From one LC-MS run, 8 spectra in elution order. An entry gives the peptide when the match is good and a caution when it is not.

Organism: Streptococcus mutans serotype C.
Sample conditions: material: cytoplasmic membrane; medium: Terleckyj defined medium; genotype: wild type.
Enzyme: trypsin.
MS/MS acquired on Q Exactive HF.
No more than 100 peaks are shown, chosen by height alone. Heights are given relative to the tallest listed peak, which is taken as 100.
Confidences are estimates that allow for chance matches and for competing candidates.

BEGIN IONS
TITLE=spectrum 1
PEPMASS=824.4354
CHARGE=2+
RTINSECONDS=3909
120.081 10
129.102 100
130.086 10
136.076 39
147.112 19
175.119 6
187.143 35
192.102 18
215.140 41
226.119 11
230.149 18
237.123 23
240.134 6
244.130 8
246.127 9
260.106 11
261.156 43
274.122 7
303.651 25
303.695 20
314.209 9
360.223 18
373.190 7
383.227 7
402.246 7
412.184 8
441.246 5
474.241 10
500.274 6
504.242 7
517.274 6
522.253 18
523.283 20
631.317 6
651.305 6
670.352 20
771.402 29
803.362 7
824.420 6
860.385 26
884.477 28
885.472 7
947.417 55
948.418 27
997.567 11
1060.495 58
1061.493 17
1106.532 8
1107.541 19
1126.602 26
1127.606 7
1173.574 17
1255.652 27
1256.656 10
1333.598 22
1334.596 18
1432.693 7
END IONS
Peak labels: y1 +K = 147.112, y2 +N = 261.156, y3 +V = 360.223, y4 +Y = 523.283, y5 +F = 670.352, y6 +T = 771.402, y7 +L = 884.477, y8 +I = 997.567, y9 +E = 1126.602, y10 +E = 1255.652, b4 = 522.253, b5 +E = 651.305, y1-H2O = 129.102, y1-NH3 = 130.086, y2-NH3 = 244.130, b4-H2O = 504.242, a2 = 237.123, internal-TFY = 412.184, imm(F) = 120.081, imm(Y) = 136.076, y9 M+1 = 1127.606, y10 M+1 = 1256.656
Putative IDs:
1) YTKEEILTFYVNK [99%]
Calculated mass: 1646.8556 Da
Mass error: +0.4 ppm
Backbone bonds with an ion: 10 of 12
Taxon: Streptococcus mutans

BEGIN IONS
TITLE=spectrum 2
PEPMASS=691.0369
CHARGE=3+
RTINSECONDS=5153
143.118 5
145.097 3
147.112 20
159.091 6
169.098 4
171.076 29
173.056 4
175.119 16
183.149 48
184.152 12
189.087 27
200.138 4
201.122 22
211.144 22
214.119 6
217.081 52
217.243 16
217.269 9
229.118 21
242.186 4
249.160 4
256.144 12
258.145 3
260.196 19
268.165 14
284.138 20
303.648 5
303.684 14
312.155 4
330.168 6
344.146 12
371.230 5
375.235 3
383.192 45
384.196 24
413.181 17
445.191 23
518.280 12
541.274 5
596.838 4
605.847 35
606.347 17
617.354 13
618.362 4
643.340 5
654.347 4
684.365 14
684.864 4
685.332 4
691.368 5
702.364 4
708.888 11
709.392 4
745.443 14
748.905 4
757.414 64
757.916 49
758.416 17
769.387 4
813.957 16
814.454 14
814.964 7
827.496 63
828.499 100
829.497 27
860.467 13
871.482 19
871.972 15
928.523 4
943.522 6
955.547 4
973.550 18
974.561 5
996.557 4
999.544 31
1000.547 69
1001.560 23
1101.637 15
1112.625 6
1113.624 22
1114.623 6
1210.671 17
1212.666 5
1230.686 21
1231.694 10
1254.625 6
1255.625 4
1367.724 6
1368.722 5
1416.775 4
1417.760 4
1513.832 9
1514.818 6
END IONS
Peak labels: y1 +K = 147.112, y2 +L = 260.196, y4 +EE = 518.280, y5 +V = 617.354, y6 +K = 745.443, y7 +D = 860.467, y8 +L = 973.550, y9 +K = 1101.637, y10 +E = 1230.686, y11 +W = 1416.775, y11^2+ = 708.888, y12 +P = 1513.832, y12^2+ = 757.414, y13^2+ +L = 813.957, y14^2+ +D = 871.482, b2 +TD = 217.081, b3 +I = 330.168, b4 +D = 445.191, y2-H2O = 242.186, y3-H2O = 371.230, y8-H2O = 955.547, y10-H2O = 1212.666, y12-NH3^2+ = 748.905, b3-H2O = 312.155, a2 = 189.087, internal-DID = 344.146, internal-PWE = 413.181, internal-PWEK = 541.274, internal-PWEKLD = 769.387, imm(W) = 159.091, y5 M+1 = 618.362, y11^2+ M+1 = 709.392, y12^2+ M+1 = 757.916, y12^2+ M+2 = 758.416, y13^2+ M+1 = 814.454, y8 M+1 = 974.561, y10 M+1 = 1231.694
Putative IDs:
1) TDIDLPWEKLDKVEELK [99%]
Calculated mass: 2070.0885 Da
Mass error: +0.2 ppm
Backbone bonds with an ion: 14 of 16
Taxon: Streptococcus mutans
Probably co-isolated: VAPLGDPIEISLR (2+), giving y1 = 175.119, b3 = 268.165, y3 = 375.235, y7 = 827.496, y9 = 999.544, y10 = 1112.625

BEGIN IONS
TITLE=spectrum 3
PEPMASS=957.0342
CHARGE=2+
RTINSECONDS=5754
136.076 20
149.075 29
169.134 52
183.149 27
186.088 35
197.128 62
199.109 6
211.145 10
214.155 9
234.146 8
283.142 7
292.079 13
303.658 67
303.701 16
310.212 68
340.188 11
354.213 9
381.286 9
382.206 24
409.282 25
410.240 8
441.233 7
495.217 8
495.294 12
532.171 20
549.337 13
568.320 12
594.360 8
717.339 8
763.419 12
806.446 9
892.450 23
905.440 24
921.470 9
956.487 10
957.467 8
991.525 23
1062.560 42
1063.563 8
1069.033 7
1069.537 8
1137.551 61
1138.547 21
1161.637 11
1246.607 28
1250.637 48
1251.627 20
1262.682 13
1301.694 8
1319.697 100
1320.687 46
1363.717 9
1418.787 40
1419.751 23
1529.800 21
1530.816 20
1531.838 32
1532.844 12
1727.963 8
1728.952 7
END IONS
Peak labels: y2 +SK = 234.146, y7 = 763.419, y8 +E = 892.450, y9 +V = 991.525, y10 +A = 1062.560, y11 +V = 1161.637, y12 +T = 1262.682, y13 +G = 1319.697, y14 +V = 1418.787, y15 +L = 1531.838, y17 +PV = 1727.963, b2 +GQ = 186.088, b3 +P = 283.142, b4 +V = 382.206, b5 +L = 495.294, b6 +V = 594.360, y13-H2O = 1301.694, a4 = 354.213, internal-PVL = 310.212, internal-PVLV = 409.282, y10 M+1 = 1063.563, y15 M+1 = 1532.844, y17 M+1 = 1728.952
Putative IDs:
1) GQPVLVGTVAVETSDLISK [99%]
Calculated mass: 1912.0517 Da
Mass error: +1.1 ppm
Backbone bonds with an ion: 12 of 18
Taxon: Streptococcus mutans
Probably co-isolated: MC(+57.02)PIETPEGPNIGLINNLSSYGHLNK (3+), giving b2 = 292.079, y5 = 568.320, y8 = 905.440, y11 = 1246.607, y14 = 1529.800

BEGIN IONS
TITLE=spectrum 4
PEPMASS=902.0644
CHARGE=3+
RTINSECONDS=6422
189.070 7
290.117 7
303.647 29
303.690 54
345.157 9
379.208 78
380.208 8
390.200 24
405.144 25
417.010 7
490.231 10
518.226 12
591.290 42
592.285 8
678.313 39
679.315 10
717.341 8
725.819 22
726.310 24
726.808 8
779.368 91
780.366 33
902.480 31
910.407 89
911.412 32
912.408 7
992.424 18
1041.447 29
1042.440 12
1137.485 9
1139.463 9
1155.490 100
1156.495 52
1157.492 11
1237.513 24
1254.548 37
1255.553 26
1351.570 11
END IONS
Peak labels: y3 +FGR = 379.208, y5 +PD = 591.290, y6 +S = 678.313, y7 +T = 779.368, y8 +M = 910.407, y9 +M = 1041.447, y10 +N = 1155.490, y11 +V = 1254.548, b2 +MG = 189.070, b3 +T = 290.117, b4 +D = 405.144, b5 +I = 518.226, b9 = 992.424, b12 +GST = 1237.513, b13 +N = 1351.570, y10-H2O = 1137.485, y13-NH3^2+ = 725.819, a5 = 490.231, internal-VNM = 345.157, y3 M+1 = 380.208, y6 M+1 = 679.315, y7 M+1 = 780.366, y8 M+1 = 911.412, y8 M+2 = 912.408, y10 M+1 = 1156.495, y10 M+2 = 1157.492, y11 M+1 = 1255.553
Putative IDs:
1) MGTDISC(+57.02)NLGSTNVVNMMTSPDFGR [99%]
Calculated mass: 2703.1761 Da
Mass error: -1.7 ppm
Backbone bonds with an ion: 15 of 24
Taxon: Streptococcus mutans

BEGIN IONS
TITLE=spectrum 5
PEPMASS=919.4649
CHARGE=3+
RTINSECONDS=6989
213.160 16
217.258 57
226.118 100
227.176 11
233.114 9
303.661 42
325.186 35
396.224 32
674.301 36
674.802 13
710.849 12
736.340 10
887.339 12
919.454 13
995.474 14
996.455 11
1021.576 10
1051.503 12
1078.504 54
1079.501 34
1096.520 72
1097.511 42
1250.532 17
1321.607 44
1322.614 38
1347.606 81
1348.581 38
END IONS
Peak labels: y11 = 1250.532, y12 +P = 1347.606, y12^2+ = 674.301, y18^2+ = 995.474, b2 +IL = 227.176, b10-H2O = 1021.576, internal-LPGG = 325.186, y12^2+ M+1 = 674.802
Putative IDs:
1) ILLVQEANGTWALPGGWC(+57.02)DVDQSVK [60%]

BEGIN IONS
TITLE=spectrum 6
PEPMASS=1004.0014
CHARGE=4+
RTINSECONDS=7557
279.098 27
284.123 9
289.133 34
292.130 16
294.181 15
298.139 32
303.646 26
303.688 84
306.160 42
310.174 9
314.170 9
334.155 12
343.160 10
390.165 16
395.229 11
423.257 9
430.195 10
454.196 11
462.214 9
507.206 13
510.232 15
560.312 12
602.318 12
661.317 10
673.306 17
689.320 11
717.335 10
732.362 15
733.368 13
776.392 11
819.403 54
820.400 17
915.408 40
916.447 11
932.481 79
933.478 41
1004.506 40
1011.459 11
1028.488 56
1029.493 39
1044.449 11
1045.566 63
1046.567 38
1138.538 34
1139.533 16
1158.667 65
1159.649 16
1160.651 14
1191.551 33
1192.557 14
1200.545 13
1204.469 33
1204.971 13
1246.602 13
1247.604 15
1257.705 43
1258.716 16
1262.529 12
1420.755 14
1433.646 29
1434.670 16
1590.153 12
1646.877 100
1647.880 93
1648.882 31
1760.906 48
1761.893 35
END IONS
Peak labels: y2 +YK = 310.174, y3 +I = 423.257, y4 +H = 560.312, y6 +GD = 732.362, y7 +S = 819.403, y8 +L = 932.481, y9 +I = 1045.566, y10 +L = 1158.667, y11 +V = 1257.705, y12 +Y = 1420.755, y14 +PE = 1646.877, y15 +N = 1760.906, b2 +WF = 334.155, b3 +Q = 462.214, b8 = 915.408, b9 +I = 1028.488, b10 +Y = 1191.551, b12 +QN = 1433.646, b12^2+ = 717.335, b9-NH3 = 1011.459, a2 = 306.160, internal-DY = 279.098, internal-YQ = 292.130, internal-NID = 343.160, internal-PEY = 390.165, internal-DSIN = 430.195, internal-DYID = 507.206, internal-PEYVL = 602.318, y6 M+1 = 733.368, y7 M+1 = 820.400, y8 M+1 = 933.478, b9 M+1 = 1029.493, y9 M+1 = 1046.567, b10 M+1 = 1192.557, y11 M+1 = 1258.716, y14 M+1 = 1647.880, y14 M+2 = 1648.882
Putative IDs:
1) WFQGTSHAIYQNIDYIDSINPEYVLILSGDHIYK [99%]
Calculated mass: 4011.9683 Da
Mass error: +2.0 ppm
Backbone bonds with an ion: 18 of 33
Taxon: Streptococcus mutans

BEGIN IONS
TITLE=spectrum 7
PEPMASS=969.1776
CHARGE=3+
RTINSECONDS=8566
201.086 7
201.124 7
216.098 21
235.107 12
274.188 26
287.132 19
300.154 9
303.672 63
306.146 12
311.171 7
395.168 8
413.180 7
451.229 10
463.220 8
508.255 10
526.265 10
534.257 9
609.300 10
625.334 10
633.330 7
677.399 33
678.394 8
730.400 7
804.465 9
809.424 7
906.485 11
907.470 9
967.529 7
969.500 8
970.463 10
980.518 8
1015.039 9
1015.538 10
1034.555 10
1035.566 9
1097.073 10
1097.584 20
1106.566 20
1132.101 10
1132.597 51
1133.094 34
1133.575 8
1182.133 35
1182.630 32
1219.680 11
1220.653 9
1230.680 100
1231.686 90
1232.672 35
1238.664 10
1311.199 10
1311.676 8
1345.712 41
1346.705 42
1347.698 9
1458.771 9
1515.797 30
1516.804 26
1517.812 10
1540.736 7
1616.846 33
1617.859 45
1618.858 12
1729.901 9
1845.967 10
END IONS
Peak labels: y3 +FER = 451.229, y5 +LL = 677.399, y7 +ND = 906.485, y8 +K = 1034.555, y10 +PV = 1230.680, y11 +D = 1345.712, y12 +I = 1458.771, y13 +G = 1515.797, y14 +T = 1616.846, y18^2+ = 1015.039, y20^2+ +AY = 1132.101, b3 +GSA = 216.098, b4 +A = 287.132, b6-H2O = 413.180, b7-H2O = 526.265, b8-H2O = 625.334, b23-NH3^2+ = 1106.566, internal-SL = 201.124, internal-AY = 235.107, internal-ALD = 300.154, internal-AYA = 306.146, internal-YALD = 463.220, y18^2+ M+1 = 1015.538, y8 M+1 = 1035.566, y10 M+1 = 1231.686, y11 M+1 = 1346.705, y11 M+2 = 1347.698, y13 M+1 = 1516.804, y13 M+2 = 1517.812, y14 M+1 = 1617.859, y14 M+2 = 1618.858
Putative IDs:
1) GSAAGSLVAYALDITGIDPVKNDLLFER [90%]
Calculated mass: 2904.5233 Da
Mass error: -4.2 ppm
Backbone bonds with an ion: 13 of 27
Taxon: Streptococcus mutans

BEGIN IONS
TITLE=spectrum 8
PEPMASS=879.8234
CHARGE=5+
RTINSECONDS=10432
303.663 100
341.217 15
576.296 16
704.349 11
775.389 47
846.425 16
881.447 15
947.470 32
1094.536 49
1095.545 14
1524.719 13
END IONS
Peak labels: y5 = 576.296, y6 +Q = 704.349, y7 +A = 775.389, y8 +A = 846.425, y9 +T = 947.470, y10 +F = 1094.536, b3 +LVQ = 341.217, b7 = 881.447, y10 M+1 = 1095.545
Putative IDs:
1) LVQVYDYLSSLYQVGLDVTDEEGDAVSNDIFTAAQTEAQK [60%]